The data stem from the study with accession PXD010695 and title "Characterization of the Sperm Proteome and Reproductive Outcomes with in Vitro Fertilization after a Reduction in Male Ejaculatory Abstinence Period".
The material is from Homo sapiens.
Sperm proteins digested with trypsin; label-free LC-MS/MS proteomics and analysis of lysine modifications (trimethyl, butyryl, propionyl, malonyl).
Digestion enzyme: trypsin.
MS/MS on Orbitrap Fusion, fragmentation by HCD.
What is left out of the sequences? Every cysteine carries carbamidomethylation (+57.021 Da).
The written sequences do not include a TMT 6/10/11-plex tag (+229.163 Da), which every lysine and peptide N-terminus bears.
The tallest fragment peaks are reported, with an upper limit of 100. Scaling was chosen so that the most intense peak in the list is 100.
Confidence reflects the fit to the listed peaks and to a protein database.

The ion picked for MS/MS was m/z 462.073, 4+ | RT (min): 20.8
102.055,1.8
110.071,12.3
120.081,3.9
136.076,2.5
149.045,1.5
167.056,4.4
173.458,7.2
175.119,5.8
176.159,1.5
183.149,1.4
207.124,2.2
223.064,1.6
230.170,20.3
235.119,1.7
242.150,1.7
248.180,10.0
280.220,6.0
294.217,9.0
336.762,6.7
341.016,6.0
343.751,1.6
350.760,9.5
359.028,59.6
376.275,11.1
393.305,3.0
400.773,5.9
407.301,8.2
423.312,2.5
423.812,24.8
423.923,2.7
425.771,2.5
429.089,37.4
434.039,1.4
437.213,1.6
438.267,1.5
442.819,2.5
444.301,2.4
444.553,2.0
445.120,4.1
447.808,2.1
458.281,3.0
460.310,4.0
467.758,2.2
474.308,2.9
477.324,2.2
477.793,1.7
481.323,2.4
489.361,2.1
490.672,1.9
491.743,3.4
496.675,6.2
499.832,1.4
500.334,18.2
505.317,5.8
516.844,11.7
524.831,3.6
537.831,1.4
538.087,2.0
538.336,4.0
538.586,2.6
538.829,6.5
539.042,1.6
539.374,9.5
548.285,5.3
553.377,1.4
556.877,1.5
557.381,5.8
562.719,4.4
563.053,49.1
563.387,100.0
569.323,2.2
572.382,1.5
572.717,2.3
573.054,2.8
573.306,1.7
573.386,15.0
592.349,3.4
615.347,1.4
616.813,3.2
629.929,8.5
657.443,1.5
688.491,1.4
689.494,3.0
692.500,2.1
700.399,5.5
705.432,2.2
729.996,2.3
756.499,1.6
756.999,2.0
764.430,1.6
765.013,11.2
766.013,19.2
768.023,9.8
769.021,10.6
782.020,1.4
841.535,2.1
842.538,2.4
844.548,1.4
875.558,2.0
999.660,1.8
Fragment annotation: {"y1 +K": 376.275, "y3(2+) +IK": 423.812, "y4(2+) +D": 481.323, "y5(2+) +A": 516.844, "y6(2+) +I": 573.386, "y7(2+) +I": 629.929, "b1(2+) +K": 294.217, "b2(2+) +I": 350.760, "b3(2+) +I": 407.301, "b4(2+) +A": 442.819, "b5 +D": 999.660, "b5(2+)": 500.334, "b6(2+) +I": 556.877, "b7(3+) +K": 490.672, "tag ion": 230.170}
Call: KIIADIKK
Posterior probability: 0.80
Close rivals: KLLADLKK (confidence 0.20)
The I/L forms fit the peaks equally well.